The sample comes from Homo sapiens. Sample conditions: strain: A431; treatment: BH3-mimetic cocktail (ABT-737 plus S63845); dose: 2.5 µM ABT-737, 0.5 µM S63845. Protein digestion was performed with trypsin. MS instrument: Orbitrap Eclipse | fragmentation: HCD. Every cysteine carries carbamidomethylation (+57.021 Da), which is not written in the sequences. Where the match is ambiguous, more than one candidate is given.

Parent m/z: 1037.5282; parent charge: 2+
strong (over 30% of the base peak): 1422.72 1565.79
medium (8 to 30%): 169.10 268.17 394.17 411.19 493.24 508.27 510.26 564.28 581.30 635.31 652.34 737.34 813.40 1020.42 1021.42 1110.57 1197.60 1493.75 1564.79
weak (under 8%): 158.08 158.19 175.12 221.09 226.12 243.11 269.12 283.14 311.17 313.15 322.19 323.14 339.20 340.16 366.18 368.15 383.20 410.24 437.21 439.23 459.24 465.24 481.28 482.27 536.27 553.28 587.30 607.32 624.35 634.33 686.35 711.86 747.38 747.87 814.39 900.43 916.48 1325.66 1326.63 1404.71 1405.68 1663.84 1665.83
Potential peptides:
1) AGNPAVAAPQSPLSPEGAHFR: 0.99
Modifications: none
Chemical formula: C91H140N28O28
Error: +1.3 ppm
Intensity explained: 80%
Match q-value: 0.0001
Measured neutral mass: 2073.042 Da
Order not shown by the fragments: A1-N3, P12-L13, P15-E16, G17-A18
Annotation: 1422.72 is y13; 1565.79 is y15 isotope; 1493.75 is y14; 1564.79 is y15; 1110.57 is y10; 493.24 is b6-17; 394.17 is b5-17; 564.28 is b7-17; 652.34 is b8; 268.17 is internal-PAV; 813.40 is y7; 510.26 is b6; 411.19 is b5; 581.30 is b7; 635.31 is b8-17; 1197.60 is y11; 169.10 is internal-PA; 410.24 is internal-PAVAA; 339.20 is internal-PAVA; 175.12 is y1; 587.30 is y5; 243.11 is b3; 1405.68 is y13-17; 900.43 is y8; 340.16 is b4; 711.86 is y13^2; 1663.84 is y16; 226.12 is internal-PQ; 459.24 is y3; 323.14 is b4-17; 624.35 is a8; 322.19 is y2; 916.48 is y18^2; 269.12 is internal-GNP; 313.15 is internal-PQS; 482.27 is a6; 1404.71 is y13-18; 634.33 is b8-18; 747.38 is y14^2; 1325.66 is y12; 283.14 is internal-NPA